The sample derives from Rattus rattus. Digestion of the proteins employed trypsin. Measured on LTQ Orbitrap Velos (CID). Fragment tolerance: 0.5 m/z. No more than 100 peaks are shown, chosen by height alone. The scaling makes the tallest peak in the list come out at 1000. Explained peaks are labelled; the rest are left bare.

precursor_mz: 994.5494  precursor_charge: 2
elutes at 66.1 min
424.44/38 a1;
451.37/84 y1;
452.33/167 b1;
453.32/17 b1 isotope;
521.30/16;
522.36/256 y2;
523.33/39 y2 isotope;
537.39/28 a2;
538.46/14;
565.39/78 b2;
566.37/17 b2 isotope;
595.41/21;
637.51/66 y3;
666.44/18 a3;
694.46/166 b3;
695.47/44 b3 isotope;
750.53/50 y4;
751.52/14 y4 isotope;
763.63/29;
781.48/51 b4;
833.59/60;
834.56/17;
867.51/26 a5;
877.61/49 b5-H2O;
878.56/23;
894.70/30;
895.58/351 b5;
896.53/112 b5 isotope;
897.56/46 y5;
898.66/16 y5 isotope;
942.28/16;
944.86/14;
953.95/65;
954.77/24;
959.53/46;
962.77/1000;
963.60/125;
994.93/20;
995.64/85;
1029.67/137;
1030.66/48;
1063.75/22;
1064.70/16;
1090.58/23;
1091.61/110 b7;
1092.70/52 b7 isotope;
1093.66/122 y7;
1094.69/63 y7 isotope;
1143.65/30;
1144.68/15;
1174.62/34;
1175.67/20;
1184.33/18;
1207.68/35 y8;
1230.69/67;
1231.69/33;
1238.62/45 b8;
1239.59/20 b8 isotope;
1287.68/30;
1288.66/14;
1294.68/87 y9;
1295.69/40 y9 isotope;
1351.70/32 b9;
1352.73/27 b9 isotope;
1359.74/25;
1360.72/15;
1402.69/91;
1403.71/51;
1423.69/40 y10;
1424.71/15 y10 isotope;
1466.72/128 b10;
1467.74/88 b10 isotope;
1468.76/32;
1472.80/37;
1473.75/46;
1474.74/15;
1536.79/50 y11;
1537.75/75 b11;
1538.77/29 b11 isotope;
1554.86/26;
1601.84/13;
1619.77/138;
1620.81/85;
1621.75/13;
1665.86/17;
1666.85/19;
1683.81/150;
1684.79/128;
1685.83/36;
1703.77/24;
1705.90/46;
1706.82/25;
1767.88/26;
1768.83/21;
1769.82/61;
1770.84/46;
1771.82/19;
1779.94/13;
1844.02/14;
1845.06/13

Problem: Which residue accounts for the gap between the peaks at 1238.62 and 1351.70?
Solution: The distance between the peaks is 113.08, which fits the residue mass of leucine or isoleucine (L/I), 113.08.

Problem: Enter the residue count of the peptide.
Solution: Residues: 12.

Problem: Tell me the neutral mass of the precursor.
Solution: 1987.084 Da, which is the difference m/z − 1.00728 multiplied by 2.

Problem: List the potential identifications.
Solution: (itraq8)-FLESNPVM(ox)IDAK(itraq8)
Assignment confidence: 0.99
Not ruled out: none

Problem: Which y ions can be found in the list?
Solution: y1, y2, y3, y4, y5, y7, y8, y9, y10 and y11.

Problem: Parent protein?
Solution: DNA (cytosine-5)-methyltransferase 3A (Dnmt3a, Q1LZ53, Rattus norvegicus), residues 768 to 779.

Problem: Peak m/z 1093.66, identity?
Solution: m/z 1093.66 is y7: the last 7 residues (PVMIDAK), charge 1+.